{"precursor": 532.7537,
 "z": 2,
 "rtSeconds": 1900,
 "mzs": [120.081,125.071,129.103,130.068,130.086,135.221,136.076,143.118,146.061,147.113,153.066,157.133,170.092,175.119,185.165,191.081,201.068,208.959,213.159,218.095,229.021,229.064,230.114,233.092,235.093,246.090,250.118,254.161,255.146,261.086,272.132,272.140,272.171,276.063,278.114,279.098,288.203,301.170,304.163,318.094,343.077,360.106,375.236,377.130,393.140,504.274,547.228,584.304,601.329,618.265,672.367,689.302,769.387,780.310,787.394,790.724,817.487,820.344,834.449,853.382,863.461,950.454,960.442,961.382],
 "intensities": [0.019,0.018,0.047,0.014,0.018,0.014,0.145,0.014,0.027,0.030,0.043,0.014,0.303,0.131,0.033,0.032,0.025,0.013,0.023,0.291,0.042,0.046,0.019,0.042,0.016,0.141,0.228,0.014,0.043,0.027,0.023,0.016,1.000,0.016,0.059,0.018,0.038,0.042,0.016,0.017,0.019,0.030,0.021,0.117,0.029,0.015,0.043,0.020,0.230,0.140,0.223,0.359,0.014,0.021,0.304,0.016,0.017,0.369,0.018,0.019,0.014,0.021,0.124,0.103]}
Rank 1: NYDAPETVR, probability 99%
Chemical formula: C45H69N13O17; Error: -0.6 ppm; Intensity explained: 28%; Organism: Homo sapiens
Marked peaks:
imm(Y) 136.08
y1 175.12
a2 250.12
b2-NH3 261.09
b2 278.11
y5++ 301.17
y3 375.24
b3 393.14
y4 504.27
y5-NH3 584.30
y5 601.33
y6 672.37
y7-H2O 769.39
y7 787.39
y8 950.45
Likely interfering peptide: NMMAAC[Carbamidomethyl]DPR, charge 2, m/z 533.22; its peaks: b2 246.09, y2 272.17, b3 377.13, y4 547.23, y5 618.27, y6 689.30, y7 820.34

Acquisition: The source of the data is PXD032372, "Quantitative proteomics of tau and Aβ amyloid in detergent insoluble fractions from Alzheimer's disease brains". The specimen is from Homo sapiens. Sample conditions: material: frontal cortex; clinical group: Alzheimer's disease. The peptides come from proteins digested with trypsin. Peptides were fragmented with HCD and the spectra were recorded on Orbitrap Eclipse.